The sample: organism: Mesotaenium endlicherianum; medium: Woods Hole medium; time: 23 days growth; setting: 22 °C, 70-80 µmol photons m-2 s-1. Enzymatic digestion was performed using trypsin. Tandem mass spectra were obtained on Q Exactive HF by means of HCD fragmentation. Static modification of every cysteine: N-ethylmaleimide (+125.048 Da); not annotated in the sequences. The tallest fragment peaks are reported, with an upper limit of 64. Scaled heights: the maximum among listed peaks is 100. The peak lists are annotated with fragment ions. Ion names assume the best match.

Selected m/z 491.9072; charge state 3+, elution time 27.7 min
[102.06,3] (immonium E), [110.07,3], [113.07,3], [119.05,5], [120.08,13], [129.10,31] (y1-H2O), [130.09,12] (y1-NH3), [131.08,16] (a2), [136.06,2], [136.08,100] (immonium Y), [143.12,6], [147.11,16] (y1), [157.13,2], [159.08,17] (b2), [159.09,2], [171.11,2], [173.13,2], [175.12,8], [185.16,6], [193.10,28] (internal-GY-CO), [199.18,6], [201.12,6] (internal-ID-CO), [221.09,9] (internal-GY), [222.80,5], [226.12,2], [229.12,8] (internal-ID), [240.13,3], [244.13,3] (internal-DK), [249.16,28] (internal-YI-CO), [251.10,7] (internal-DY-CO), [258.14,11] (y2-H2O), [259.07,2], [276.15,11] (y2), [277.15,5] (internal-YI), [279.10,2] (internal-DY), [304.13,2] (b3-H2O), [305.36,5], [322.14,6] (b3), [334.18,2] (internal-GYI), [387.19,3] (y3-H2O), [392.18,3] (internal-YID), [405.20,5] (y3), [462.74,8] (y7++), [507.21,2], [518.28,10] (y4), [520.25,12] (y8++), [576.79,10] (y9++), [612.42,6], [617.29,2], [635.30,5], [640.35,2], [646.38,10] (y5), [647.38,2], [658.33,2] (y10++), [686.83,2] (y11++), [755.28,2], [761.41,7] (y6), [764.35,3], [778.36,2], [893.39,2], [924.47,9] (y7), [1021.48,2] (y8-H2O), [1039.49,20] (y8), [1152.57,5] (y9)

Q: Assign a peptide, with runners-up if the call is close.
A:
  TGYIDYDKLEEK (prob. 99%)

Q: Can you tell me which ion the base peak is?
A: The identity of the m/z 136.08 peak is immonium Y: the immonium ion of tyrosine.

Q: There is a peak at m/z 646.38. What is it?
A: What appears at m/z 646.38 is y5, namely the last 5 residues (KLEEK), charge 1+.